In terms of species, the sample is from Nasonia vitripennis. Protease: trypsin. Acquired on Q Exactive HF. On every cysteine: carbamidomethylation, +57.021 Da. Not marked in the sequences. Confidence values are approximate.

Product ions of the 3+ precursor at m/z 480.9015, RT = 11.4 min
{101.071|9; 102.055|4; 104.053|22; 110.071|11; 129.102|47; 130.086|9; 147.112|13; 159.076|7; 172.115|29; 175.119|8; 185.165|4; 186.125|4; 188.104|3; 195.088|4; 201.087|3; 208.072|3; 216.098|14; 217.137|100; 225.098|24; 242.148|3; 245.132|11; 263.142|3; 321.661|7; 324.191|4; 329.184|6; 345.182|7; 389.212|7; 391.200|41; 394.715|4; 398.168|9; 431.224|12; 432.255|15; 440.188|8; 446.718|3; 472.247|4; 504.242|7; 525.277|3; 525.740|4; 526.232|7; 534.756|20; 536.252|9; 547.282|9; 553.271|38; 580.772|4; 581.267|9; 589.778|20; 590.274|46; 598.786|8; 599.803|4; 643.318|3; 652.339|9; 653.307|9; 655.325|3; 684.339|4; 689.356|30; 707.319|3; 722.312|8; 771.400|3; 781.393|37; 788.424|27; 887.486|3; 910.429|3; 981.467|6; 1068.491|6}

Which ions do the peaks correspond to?
147.112 (y1 +K); 432.255 (y3 +ER); 547.282 (y4 +D); 684.339 (y5 +H); 781.393 (y6 +P); 391.200 (y6^2); 910.429 (y7 +E); 981.467 (y8 +A); 1068.491 (y9 +S); 534.756 (y9^2); 598.786 (y10^2 +Q); 655.325 (y11^2 +I); 245.132 (b2 +MI); 129.102 (y1-18); 130.086 (y1-17); 446.718 (y7-18^2); 589.778 (y10-18^2); 590.274 (y10-17^2); 217.137 (a2); 159.076 (internal-SA); 188.104 (internal-QS-28); 201.087 (internal-AE); 216.098 (internal-QS); 242.148 (internal-IQ); 329.184 (internal-IQS); 101.071 (imm Q); 102.055 (imm E); 104.053 (imm M); 110.071 (imm H)

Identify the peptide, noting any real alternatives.
#1 MIQSAEPHDERK: high, 99%
Likely also present: SHTNIVVGKDNQK/3 at m/z 480.59, with 225.098 (b2); 389.212 (y3); 440.188 (b4); 504.242 (y4); 553.271 (b5); 652.339 (b6); 689.356 (y6); 788.424 (y7); 887.486 (y8)